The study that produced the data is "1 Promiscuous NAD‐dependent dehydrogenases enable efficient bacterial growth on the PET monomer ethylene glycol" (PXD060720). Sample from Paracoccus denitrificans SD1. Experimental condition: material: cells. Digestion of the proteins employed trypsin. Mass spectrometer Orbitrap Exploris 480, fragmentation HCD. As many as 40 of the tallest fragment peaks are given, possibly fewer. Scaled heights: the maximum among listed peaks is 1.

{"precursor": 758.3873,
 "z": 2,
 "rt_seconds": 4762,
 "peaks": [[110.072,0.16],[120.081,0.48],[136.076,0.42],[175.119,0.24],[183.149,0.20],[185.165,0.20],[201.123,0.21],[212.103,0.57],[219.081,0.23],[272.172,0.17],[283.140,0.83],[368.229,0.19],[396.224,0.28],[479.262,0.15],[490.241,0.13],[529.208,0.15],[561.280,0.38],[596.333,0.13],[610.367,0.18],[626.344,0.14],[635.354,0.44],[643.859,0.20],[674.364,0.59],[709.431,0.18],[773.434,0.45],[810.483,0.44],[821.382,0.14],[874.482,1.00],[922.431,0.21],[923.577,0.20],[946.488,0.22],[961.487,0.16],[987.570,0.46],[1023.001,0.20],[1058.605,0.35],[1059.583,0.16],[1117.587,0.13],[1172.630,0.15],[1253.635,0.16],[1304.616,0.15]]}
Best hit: DMPNALTVIAM(ox)APR
Chance of being right: 99%
Close rivals: none found
Modifications: oxidation on M11
Chemical formula: C64H110N18O20S2
Precursor error: +1.0 ppm
Share of listed intensity explained: 65%
Backbone bonds with an ion: 10 of 13
Species: Paracoccus denitrificans
Observed mass: 1514.760 Da
Order taken from the database: D1-M2, P3-N4, M11-A12
Fragment annotation:
m/z 175.119: y1
m/z 201.123: internal-TV
m/z 212.103: internal-PN
m/z 219.081: a2
m/z 272.172: y2
m/z 283.140: internal-PNA
m/z 396.224: internal-PNAL
m/z 490.241: y4
m/z 529.208: b5
m/z 561.280: y5
m/z 610.367: y6-CH4SO
m/z 626.344: y12-H2O²⁺
m/z 635.354: y12²⁺
m/z 674.364: y6
m/z 709.431: y7-CH4SO
m/z 773.434: y7
m/z 810.483: y8-CH4SO
m/z 874.482: y8
m/z 987.570: y9
m/z 1058.605: y10